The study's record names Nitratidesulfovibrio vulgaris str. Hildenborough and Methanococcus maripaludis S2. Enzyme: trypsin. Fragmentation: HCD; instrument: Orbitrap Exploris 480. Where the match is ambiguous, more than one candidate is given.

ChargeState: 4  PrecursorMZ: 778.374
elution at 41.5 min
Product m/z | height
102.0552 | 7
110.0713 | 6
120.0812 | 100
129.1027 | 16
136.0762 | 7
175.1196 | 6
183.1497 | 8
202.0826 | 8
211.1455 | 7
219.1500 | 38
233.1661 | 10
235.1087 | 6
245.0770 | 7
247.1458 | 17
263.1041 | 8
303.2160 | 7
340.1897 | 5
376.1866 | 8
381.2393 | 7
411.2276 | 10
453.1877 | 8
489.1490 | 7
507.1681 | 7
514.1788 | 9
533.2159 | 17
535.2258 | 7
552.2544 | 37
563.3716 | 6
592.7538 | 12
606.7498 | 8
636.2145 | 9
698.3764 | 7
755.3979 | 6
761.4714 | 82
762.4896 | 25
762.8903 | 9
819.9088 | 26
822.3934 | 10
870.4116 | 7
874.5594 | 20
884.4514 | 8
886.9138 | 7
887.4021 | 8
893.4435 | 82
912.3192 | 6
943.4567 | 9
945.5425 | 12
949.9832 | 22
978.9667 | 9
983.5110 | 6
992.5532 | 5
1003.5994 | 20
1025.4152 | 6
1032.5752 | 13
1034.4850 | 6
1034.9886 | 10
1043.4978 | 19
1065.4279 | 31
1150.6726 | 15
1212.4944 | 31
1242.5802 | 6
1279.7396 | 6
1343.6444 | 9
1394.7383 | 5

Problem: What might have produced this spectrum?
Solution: SNGGHVPGEDDFIFDEDEFELPTFIRK [high, 99%]

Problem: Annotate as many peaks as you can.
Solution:
  102.06 imm(E)
  110.07 imm(H)
  120.08 imm(F)
  129.10 y1-H2O
  183.15 internal LP-CO
  202.08 b2
  211.15 internal LP
  235.11 internal DF-CO
  245.08 internal ED
  263.10 internal DF
  303.22 y2
  340.19 internal ELP
  376.19 internal DFI
  381.24 y6 2+
  453.19 b5
  489.15 internal DEDE
  514.18 internal PGEDD
  533.22 b11 2+
  535.23 b6-NH3
  552.25 b6
  563.37 y4
  606.75 b12 2+
  761.47 y6
  819.91 y13 2+
  874.56 y7
  884.45 y14-H2O 2+
  893.44 y14 2+
  949.98 y15 2+
  1003.60 y8
  1065.43 b11
  1150.67 y9
  1212.49 b12
  1394.74 y11

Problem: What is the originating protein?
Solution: Cell division protein FtsZ (ftsZ, Q728V3, Nitratidesulfovibrio vulgaris), residues 420 to 446.

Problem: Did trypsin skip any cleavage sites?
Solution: The missed-cleavage count is 1, with no cut after R26.

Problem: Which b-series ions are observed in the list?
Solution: b2, b5, b6, b11 and b12.

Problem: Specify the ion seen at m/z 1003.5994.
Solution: m/z 1003.5994 is y8: the last 8 residues (ELPTFIRK), charge 1+.